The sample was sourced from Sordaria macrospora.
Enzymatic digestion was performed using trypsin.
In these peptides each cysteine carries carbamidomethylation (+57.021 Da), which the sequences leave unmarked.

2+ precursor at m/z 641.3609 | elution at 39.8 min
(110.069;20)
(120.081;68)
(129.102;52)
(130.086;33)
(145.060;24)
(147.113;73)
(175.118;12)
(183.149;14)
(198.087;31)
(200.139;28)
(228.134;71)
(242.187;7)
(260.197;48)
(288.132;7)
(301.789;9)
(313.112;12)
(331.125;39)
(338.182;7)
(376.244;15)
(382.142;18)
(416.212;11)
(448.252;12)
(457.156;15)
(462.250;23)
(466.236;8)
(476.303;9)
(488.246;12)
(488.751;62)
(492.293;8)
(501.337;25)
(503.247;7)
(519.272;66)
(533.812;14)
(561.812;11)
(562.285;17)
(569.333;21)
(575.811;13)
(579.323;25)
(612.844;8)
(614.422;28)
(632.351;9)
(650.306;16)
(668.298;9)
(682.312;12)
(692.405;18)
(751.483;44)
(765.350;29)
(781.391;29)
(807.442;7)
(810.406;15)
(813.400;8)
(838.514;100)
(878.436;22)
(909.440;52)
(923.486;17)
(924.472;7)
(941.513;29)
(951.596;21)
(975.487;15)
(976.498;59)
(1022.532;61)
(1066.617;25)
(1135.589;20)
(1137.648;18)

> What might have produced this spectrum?
1. GSADLSHIQIIK [0.99]

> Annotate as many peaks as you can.
immonium H (110.069); y1-H2O (129.102); y1-NH3 (130.086); b2 (145.060); y1 (147.113); b3-H2O (198.087); y2-H2O (242.187); y2 (260.197); b4-H2O (313.112); b4 (331.125); int LSH (338.182); y6++ (376.244); int SHIQ (466.236); y8++ (476.303); int HIQI (492.293); y4 (501.337); b10-NH3++ (503.247); y9++ (533.812); y10++ (569.333); y11++ (612.844); y5 (614.422); precursor-H2O++ (632.351); b7 (668.298); y6 (751.483); b8 (781.391); y7 (838.514); b9 (909.440); y8 (951.596); b10 (1022.532); y9 (1066.617); b11 (1135.589); y10 (1137.648)

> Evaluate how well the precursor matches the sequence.
Calc. m/z 641.3617, error -1.2 ppm.

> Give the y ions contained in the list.
y1, y2, y4, y5, y6, y7, y8, y9, y10 and y11.